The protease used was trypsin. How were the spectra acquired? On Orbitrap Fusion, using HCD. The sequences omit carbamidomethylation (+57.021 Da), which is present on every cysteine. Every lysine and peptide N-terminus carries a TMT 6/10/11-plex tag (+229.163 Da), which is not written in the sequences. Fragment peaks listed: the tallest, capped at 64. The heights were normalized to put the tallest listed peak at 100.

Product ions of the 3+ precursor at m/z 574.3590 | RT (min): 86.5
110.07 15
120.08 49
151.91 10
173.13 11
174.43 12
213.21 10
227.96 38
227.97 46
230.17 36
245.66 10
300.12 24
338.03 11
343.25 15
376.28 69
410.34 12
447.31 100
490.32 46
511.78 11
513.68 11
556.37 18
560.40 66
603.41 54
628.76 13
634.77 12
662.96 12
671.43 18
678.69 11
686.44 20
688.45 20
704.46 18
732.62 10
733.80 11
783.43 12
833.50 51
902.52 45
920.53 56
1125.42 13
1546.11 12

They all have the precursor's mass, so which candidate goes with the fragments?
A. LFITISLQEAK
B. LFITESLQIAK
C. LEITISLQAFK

Answer: B, LFITESLQIAK. Matched b and y ions per candidate: 6 for A, 10 for B and 2 for C.

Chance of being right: 99%
Peak annotations:
- 447.31: y(2)
- 376.28: y(1)
- 560.40: y(3)
- 920.53: b(6)
- 603.41: b(3)
- 833.50: b(5)
- 120.08: imm F
- 490.32: b(2)
- 902.52: b(6)-H2O
- 230.17: tag ion
- 688.45: y(4)
- 686.44: b(4)-H2O
- 671.43: y(4)-NH3
- 704.46: b(4)
- 343.25: b(1)